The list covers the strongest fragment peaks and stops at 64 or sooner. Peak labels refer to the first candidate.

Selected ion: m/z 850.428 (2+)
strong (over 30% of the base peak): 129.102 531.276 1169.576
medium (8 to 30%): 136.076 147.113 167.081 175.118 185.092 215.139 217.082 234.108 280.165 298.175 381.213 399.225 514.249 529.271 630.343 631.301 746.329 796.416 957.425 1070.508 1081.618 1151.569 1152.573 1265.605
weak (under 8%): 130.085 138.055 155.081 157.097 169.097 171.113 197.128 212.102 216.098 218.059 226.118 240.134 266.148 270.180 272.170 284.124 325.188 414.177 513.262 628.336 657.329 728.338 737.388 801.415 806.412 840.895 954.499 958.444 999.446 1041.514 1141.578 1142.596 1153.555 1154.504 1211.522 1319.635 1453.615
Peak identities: y_2 (234.108), y_5 (531.276), y_6 (630.343), b_3 (216.098), b_7 (631.301), b_8 (746.329), b_10 (957.425), b_11 (1070.508), b_12 (1169.576), y_2-NH3 (217.082), y_5-H2O (513.262), y_5-NH3 (514.249), b_12-H2O (1151.569), a_12 (1141.578), PS-CO internal (157.097), PS-H2O internal (167.081), PS internal (185.092), VP internal (197.128), PN internal (212.102), IT internal (215.139), PSI-H2O internal (280.165), PSI internal (298.175), PNL internal (325.188), PSIT internal (399.225), b_12-H2O+i (1152.573)
ID: GASGTKEDPNLVPSITN - 90%
Modifications: none
Chemical formula: C71H118N20O28
Bond coverage: 7 of 16
Neutral mass: 1698.841 Da
Termini: one end was not made by the enzyme
Order taken from the database: G1-S3, G4-E7, P9-N10, P13-I15, T16-N17

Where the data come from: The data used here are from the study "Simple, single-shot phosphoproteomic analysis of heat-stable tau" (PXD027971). The study's record names Macaca mulatta and Rattus norvegicus. The sample: material: dorsolateral prefrontal cortex; time: 25.3 years of age; age group: aged; extract: heat-stable fraction, total lysate (unenriched). Peptides were generated by digestion with trypsin. The peptides were measured on Q Exactive.